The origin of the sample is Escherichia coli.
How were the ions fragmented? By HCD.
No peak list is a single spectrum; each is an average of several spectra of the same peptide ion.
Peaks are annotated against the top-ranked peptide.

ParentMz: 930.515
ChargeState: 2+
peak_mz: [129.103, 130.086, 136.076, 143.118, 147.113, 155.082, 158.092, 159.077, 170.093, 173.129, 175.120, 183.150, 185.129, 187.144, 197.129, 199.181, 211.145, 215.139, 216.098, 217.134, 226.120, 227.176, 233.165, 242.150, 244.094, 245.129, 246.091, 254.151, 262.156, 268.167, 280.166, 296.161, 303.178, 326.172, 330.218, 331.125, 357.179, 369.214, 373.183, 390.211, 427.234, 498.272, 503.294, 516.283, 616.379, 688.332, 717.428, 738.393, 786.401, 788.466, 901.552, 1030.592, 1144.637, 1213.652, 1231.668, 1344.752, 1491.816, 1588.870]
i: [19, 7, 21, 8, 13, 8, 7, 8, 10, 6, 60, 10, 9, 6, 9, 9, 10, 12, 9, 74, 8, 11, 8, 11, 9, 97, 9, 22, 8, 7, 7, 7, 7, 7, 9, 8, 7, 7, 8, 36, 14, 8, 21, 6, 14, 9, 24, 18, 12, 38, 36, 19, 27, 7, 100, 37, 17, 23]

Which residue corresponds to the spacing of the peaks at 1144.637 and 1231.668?
Here the gap is 87.031, a match for serine (S) with its residue mass of 87.032.

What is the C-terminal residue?
Arginine, written R.

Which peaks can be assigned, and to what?
y1 (175.120) | y2 (303.178) | y3 (390.211) | y4 (503.294) | y5 (616.379) | y6 (717.428) | y7 (788.466) | y8 (901.552) | y9 (1030.592) | y10 (1144.637) | y11 (1231.668) | y12 (1344.752) | y13 (1491.816) | y14 (1588.870) | b2 (159.077) | b4 (369.214) | b5 (516.283) | y1-NH3 (158.092) | y3-NH3 (373.183) | y11-H2O (1213.652) | b3-H2O (254.151) | b5-H2O (498.272) | internal LP-CO (183.150) | internal LA (185.129) | internal TL-CO (187.144) | internal TL-H2O (197.129) | internal LI-CO (199.181) | internal LP (211.145) | internal TL (215.139) | internal SQ (216.098) | internal PF-CO (217.134) | internal LI (227.176) | internal NE (244.094) | internal PF (245.129) | internal SNE (331.125) | internal NEL (357.179) | internal PFISNE (688.332)

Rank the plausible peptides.
1) ASLPFISNELATLISQR [0.99]

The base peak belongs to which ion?
That peak, m/z 1231.668, is y11: the last 11 residues (SNELATLISQR), charge 1+.

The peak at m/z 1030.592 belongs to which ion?
The peak at m/z 1030.592 is y9: the last 9 residues (ELATLISQR), charge 1+.

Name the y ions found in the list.
y1, y2, y3, y4, y5, y6, y7, y8, y9, y10, y11, y12, y13 and y14.